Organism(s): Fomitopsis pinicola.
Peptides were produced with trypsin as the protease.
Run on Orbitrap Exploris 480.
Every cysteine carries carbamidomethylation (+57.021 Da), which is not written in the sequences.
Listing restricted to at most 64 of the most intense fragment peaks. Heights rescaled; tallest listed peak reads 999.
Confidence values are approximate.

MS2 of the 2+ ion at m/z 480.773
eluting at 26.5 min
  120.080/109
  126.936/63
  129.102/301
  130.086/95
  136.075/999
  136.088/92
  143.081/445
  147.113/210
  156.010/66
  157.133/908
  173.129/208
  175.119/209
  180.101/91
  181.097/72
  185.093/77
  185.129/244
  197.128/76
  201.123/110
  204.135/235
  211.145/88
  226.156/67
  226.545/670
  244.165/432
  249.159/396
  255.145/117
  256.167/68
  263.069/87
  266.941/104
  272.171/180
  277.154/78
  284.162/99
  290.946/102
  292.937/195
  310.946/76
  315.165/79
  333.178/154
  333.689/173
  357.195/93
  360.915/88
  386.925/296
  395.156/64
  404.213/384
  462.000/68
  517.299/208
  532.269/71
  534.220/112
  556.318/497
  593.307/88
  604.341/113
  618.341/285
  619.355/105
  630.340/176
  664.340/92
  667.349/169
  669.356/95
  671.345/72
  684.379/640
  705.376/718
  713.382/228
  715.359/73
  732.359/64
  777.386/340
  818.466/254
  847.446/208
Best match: AALSTIAEGK
Confidence: high
Other contenders: nothing close
Calculated monoisotopic mass: 959.5288 Da
Residues the ladder does not order: none
Peak assignments: 705.376 y7, 143.081 b2, 404.213 y4, 129.102 y1-H2O, 618.341 y6, 818.466 y8, 204.135 y2, 147.113 y1, 517.299 y5, 333.178 y3, 130.086 y1-NH3, 315.165 y3-H2O, 256.167 b3